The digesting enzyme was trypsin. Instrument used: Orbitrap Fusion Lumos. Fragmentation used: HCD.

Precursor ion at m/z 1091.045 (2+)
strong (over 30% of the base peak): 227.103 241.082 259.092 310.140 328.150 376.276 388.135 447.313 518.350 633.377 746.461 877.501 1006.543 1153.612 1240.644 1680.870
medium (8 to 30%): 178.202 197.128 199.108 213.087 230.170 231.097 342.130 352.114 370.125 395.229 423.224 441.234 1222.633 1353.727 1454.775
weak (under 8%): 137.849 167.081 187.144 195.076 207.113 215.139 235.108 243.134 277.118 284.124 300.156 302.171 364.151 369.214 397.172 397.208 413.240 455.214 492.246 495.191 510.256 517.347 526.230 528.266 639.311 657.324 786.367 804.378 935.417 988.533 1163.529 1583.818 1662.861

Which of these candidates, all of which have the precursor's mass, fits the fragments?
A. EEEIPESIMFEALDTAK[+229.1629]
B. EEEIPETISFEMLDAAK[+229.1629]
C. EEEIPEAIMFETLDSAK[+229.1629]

B
b and y ions that find a matching peak: 7 for A, 15 for B and 7 for C.

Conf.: confident
What each peak is:
376.276 y1
447.313 y2
518.350 y3
633.377 y4
746.461 y5
877.501 y6
1006.543 y7
1153.612 y8
1240.644 y9
1353.727 y10
1454.775 y11
1583.818 y12
1680.870 y13
259.092 b2
388.135 b3
988.533 y7-H2O
1222.633 y9-H2O
1662.861 y13-H2O
241.082 b2-H2O
370.125 b3-H2O
231.097 a2
187.144 internal TI-CO
197.128 internal TI-H2O
199.108 internal PE-CO
207.113 internal SF-CO
215.139 internal TI
227.103 internal PE
235.108 internal SF
243.134 internal EI
277.118 internal FE
300.156 internal LDA
302.171 internal TIS
310.140 internal PET-H2O
328.150 internal PET
364.151 internal SFE
441.234 internal IPET
495.191 internal SFEM
528.266 internal PETIS
230.170 cleaved tag